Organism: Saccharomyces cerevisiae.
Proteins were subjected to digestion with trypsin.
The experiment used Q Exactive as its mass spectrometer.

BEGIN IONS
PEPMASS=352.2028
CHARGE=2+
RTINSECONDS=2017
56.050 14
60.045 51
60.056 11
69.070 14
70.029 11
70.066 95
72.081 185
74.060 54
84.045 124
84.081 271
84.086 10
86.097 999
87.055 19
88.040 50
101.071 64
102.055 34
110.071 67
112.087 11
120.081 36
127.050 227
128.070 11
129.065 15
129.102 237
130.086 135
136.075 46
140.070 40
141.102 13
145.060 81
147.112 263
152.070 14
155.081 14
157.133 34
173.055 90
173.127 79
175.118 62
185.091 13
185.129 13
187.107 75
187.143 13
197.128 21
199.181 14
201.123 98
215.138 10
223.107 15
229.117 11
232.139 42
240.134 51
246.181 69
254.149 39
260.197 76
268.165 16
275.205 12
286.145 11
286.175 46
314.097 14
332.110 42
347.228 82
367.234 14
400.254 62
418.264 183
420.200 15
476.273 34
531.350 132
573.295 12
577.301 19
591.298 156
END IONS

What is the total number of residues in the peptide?
The peptide has 7 residues.

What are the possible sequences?
GDLATVK, confident

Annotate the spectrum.
y1: 147.112
y2: 246.181
y3: 347.228
y4: 418.264
y5: 531.350
b2: 173.055
y1-H2O: 129.102
y1-NH3: 130.086
y4-H2O: 400.254
y4-NH3++: 201.123
a2: 145.060
internal LA-CO: 157.133
internal LA: 185.129
internal DL: 229.117
internal LAT-H2O: 268.165
internal LAT: 286.175
imm V: 72.081
imm T: 74.060
imm K-NH3: 84.081
imm L/I: 86.097
imm D: 88.040

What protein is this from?
Palmitoyltransferase AKR1 (AKR1, P39010), residues 84 to 90.

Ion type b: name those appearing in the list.
b2.